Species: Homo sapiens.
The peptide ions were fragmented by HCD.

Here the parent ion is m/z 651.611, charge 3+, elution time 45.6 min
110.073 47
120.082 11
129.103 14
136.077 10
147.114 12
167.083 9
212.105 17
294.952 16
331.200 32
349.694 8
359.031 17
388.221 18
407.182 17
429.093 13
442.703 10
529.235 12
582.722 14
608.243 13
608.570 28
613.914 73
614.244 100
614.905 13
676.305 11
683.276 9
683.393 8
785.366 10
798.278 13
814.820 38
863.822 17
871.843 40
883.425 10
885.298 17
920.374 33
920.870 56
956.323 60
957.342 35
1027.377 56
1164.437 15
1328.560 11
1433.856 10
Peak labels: 110.073 is imm. H | 120.082 is imm. F | 147.114 is y1 | 331.200 is y3 | 582.722 is y10^2 | 613.914 is y16^3 | 614.244 is y16^3 isotope | 798.278 is y6 | 814.820 is y14^2 | 871.843 is y15^2 | 920.374 is y16^2 | 920.870 is y16^2 isotope | 1027.377 is y9 | 1164.437 is y10
Sequence: IPNSETFHAASC(+57.02)M(+15.99)C(+57.02)PSK (strong, 90%)
Intensity explained: 57%
Bond coverage: 8 of 16
Order taken from the database: S4-F7, A9-S11, C12-C14, P15-S16